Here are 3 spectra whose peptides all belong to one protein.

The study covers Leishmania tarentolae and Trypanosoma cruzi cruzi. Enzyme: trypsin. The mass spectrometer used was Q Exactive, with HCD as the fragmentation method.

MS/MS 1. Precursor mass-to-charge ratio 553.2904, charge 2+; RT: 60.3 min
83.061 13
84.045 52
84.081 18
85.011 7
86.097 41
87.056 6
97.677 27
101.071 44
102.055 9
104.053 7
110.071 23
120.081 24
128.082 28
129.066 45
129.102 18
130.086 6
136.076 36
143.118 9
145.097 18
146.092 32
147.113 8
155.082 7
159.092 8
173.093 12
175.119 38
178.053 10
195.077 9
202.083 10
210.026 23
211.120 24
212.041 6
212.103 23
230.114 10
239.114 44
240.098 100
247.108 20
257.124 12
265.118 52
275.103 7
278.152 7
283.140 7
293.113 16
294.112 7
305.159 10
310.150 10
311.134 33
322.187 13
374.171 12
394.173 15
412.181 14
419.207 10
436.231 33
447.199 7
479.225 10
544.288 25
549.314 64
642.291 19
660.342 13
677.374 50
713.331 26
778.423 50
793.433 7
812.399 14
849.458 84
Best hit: QQATQLNFR, high, 99%
Peak labels: 240.098 (b2-17), 849.458 (y7), 549.314 (y4), 84.045 (immonium Q-17), 778.423 (y6), 677.374 (y5), 101.071 (a1), 239.114 (b2-18), 86.097 (immonium L/I), 175.119 (y1), 311.134 (b3-17), 436.231 (y3), 544.288 (p-18(2+)), 120.081 (immonium F), 212.103 (TQ-18 internal), 145.097 (AT-28 internal), 412.181 (b4-17), 660.342 (y5-17), 322.187 (y2), 257.124 (b2), 173.093 (AT internal), 419.207 (y3-17), 310.150 (b3-18), 305.159 (y2-17), 230.114 (TQ internal), 155.082 (AT-18 internal), 87.056 (immonium N)
Further peaks fit a co-eluting peptide: EYVAYSNMK (2+), giving 147.113 (y1), 278.152 (y2), 293.113 (b2), 479.225 (y4), 642.291 (y5), 713.331 (y6), 812.399 (y7)

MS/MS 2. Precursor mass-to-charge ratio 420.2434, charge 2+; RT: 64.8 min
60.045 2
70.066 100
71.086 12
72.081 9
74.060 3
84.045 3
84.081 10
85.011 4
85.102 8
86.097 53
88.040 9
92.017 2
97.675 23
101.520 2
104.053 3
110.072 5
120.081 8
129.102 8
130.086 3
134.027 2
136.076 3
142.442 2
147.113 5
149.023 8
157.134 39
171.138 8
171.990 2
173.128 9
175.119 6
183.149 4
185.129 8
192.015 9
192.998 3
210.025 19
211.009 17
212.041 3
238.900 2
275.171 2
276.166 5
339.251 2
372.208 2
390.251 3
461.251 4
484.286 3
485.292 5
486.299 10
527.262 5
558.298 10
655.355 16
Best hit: ALPPWQK, high, 98%
Peak labels: 70.066 (immonium P), 86.097 (immonium L/I), 157.134 (a2), 655.355 (y5), 558.298 (y4), 84.081 (immonium K-17), 129.102 (y1-18), 185.129 (b2), 147.113 (y1), 461.251 (y3), 84.045 (immonium Q-17), 130.086 (y1-17), 275.171 (y2)

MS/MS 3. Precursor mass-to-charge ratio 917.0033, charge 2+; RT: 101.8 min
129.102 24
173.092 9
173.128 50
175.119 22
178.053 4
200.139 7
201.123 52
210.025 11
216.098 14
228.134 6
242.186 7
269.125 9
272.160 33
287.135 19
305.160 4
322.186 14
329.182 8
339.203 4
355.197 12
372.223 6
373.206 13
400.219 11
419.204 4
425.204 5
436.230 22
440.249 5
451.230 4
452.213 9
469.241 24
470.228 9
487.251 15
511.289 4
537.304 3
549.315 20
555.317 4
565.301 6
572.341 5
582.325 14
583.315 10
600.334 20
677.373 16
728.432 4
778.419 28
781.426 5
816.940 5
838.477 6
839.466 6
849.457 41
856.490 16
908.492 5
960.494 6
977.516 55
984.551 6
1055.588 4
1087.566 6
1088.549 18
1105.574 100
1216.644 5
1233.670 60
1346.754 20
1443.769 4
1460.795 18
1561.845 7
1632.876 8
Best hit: SIATNLKQQATQLNFR, high, 99%
Peak labels: 1105.574 (y9), 1233.670 (y10), 977.516 (y8), 201.123 (b2), 173.128 (a2), 849.457 (y7), 272.160 (b3), 778.419 (y6), 469.241 (b5-18), 175.119 (y1), 436.230 (y3), 1346.754 (y11), 600.334 (b6), 549.315 (y4), 287.135 (ATN internal), 1460.795 (y12), 1088.549 (y9-17), 677.373 (y5), 856.490 (b8), 487.251 (b5), 322.186 (y2), 216.098 (TN internal), 582.325 (b6-18), 373.206 (b4), 355.197 (b4-18), 400.219 (IATN internal), 269.125 (ATN-18 internal), 173.092 (AT internal), 470.228 (b5-17), 1632.876 (y14), 329.182 (TNL internal), 242.186 (LK internal), 1561.845 (y13), 200.139 (NL-28 internal), 838.477 (b8-18), 228.134 (NL internal), 984.551 (b9), 1087.566 (y9-18), 839.466 (b8-17), 960.494 (y8-17), 908.492 (p-17(2+)), 572.341 (a6), 1216.644 (y10-17), 816.940 (y14(2+)), 781.426 (y13(2+)), 1055.588 (b10), 728.432 (b7), 1443.769 (y12-17), 305.160 (y2-17), 419.204 (y3-17)

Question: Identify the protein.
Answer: Uncharacterized protein (LtaPh_3634700, A0A640KUV3, Leishmania tarentolae).

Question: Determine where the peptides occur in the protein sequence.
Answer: ALPPWQK (60-66), SIATNLKQQATQLNFR (67-82), QQATQLNFR (74-82).

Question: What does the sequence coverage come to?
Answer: Covered: 23 of 102 residues = 23%.